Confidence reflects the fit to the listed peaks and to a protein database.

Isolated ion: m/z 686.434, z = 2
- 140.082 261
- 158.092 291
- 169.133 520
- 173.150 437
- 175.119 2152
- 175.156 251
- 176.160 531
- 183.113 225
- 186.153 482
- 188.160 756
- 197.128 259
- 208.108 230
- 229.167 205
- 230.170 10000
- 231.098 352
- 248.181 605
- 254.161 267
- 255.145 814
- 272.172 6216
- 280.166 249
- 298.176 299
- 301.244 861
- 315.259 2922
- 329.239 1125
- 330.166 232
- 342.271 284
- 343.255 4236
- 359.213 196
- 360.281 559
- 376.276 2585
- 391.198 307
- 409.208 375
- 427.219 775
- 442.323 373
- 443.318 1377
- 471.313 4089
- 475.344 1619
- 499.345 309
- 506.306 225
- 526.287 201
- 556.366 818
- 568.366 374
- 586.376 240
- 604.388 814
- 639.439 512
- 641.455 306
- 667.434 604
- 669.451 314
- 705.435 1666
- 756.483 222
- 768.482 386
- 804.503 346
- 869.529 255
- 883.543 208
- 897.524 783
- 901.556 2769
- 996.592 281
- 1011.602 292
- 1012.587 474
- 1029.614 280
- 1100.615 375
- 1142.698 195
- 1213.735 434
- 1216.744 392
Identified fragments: internal PV-CO (169.133) | internal PV (197.128) | tag ion (230.170) | internal TE (231.098) | internal PVT-H2O (280.166) | internal PVT (298.176) | a1 (315.259) | internal VTE (330.166) | b1 (343.255) | y1 (376.276) | internal PVTE (427.219) | a2 (443.318) | b2 (471.313) | y2 (475.344) | y7-H2O++ (506.306) | internal PVTEV (526.287) | b3 (568.366) | y3-H2O (586.376) | y3 (604.388) | a4 (639.439) | b4 (667.434) | y4 (705.435) | b5 (768.482) | y5 (804.503) | a6 (869.529) | y6-H2O (883.543) | b6 (897.524) | y6 (901.556) | b7 (996.592) | y7-H2O (1011.602) | y7-NH3 (1012.587) | y7 (1029.614)
Candidates, best first:
#1 [TMT6plex]-LQPVTEVK[TMT6plex] | almost certain, 99%
Formula: C57[13C]8H112N12[15N]2O17 | Theoretical neutral mass: 1370.8539 Da | Intensity explained: 66% | Neutral mass: 1370.853 Da | Order taken from the database: none

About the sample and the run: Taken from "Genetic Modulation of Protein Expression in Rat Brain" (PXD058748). The sample was sourced from Rattus norvegicus. Whole brain lysed in urea, Lys-C and trypsin digestion, 11-plex or 16-plex TMT labelling, offline basic reversed-phase fractionation, acidic LC-MS/MS on Orbitrap Fusion. Recorded for this sample: material: whole brain. The protein sample was treated with trypsin for digestion. The instrument was Orbitrap Fusion, and the fragmentation method was HCD.